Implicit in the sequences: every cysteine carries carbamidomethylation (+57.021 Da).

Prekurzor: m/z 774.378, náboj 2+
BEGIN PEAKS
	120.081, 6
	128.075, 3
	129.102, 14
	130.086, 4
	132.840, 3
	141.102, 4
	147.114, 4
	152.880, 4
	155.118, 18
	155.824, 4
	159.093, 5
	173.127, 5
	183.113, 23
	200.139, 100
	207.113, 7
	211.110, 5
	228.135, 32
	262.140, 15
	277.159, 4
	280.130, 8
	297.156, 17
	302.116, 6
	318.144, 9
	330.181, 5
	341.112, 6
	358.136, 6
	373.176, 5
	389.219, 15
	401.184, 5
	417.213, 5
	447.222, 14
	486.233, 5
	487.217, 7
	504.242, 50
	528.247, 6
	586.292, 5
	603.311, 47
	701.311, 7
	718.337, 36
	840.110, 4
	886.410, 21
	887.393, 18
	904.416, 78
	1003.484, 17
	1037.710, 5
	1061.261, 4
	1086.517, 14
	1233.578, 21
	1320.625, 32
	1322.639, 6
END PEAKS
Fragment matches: 120.081: Imm-F, 129.102: y1-H2O, 130.086: y1-NH3, 147.114: y1, 155.118: internal-T(-h2o)V-CO, 159.093: Imm-W, 183.113: internal-T(-h2o)V, 200.139: a2, 211.110: b2-NH3, 228.135: b2, 262.140: y2, 297.156: b3-H2O, 302.116: internal-WD, 318.144: internal-SFT(-h2o), 330.181: internal-FT(-h2o)V, 358.136: internal-GGQD, 373.176: y3-NH3, 401.184: internal-VWD, 417.213: internal-SFT(-h2o)V, 447.222: y4, 486.233: y5-H2O, 487.217: y5-NH3, 504.242: y5, 528.247: b5-NH3, 603.311: y6, 701.311: y7-NH3, 718.337: y7, 886.410: y8-H2O, 887.393: y8-NH3, 904.416: y8, 1003.484: y9, 1086.517: y10, 1320.625: y12
Best candidate: NISFT(-h2o)VWDVGGQDK (90%)
PTMs: dehydration on T5
Molecular formula: C70H102N18O22

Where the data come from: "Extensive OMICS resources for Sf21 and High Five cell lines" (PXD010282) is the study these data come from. Species listed for the study: Spodoptera frugiperda and Trichoplusia ni. The sample: strain: High Five; material: cells; extract: tryptic peptides, high pH reversed-phase prefractionated; method: MaxQuant Andromeda peak list, HCD FTMS. Digested with trypsin. The peak lists were processed by MaxQuant, which moves fragments of known charge to their 1+ m/z.